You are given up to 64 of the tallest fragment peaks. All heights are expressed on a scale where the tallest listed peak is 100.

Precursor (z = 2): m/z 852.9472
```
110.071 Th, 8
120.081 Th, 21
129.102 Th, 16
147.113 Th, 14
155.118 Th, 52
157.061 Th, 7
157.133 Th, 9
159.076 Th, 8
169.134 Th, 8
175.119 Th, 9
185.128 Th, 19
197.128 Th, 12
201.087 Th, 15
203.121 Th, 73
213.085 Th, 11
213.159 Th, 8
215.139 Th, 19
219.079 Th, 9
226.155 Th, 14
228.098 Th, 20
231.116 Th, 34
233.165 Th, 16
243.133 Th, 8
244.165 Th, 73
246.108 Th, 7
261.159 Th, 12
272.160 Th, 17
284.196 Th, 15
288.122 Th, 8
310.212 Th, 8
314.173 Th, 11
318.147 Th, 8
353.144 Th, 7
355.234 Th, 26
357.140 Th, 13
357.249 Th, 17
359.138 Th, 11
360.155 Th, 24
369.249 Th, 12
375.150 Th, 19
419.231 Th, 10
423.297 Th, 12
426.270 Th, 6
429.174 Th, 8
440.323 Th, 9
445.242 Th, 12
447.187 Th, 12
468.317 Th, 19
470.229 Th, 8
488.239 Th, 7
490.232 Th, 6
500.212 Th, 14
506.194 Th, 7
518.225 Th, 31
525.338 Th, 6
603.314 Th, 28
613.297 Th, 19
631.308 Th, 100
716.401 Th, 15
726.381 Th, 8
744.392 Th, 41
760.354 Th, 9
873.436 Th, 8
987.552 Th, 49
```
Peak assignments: 147.11 y1 +K, 244.17 y2 +P, 357.25 y3 +I, 987.55 y9, 231.12 b2 +VM, 318.15 b3 +S, 129.10 y1-H2O, 226.16 y2-H2O, 203.12 a2, 228.10 int. SSA-H2O, 246.11 int. SSA, 272.16 int. SAL, 314.17 int. AEL, 360.16 int. PDF, 375.15 int. SSAE, 419.23 int. FSAL, 447.19 int. PDFS, 518.23 int. PDFSA, 631.31 int. PDFSAL, 120.08 immonium F
Possible sequences:
#1 VMSSAELPDFSALIPK [probable]
Matched intensity: 50%
Bonds covered: 6 of 15
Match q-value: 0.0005
Precursor neutral mass: 1703.880 Da

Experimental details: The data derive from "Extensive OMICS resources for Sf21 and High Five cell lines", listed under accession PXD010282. Organisms in this study: Spodoptera frugiperda and Trichoplusia ni. The sample: strain: Sf21; material: cells; extract: tryptic peptides, high pH reversed-phase prefractionated; method: MaxQuant Andromeda peak list, HCD FTMS. Proteolysis: trypsin. Note that fragments of known charge are reported as if singly charged.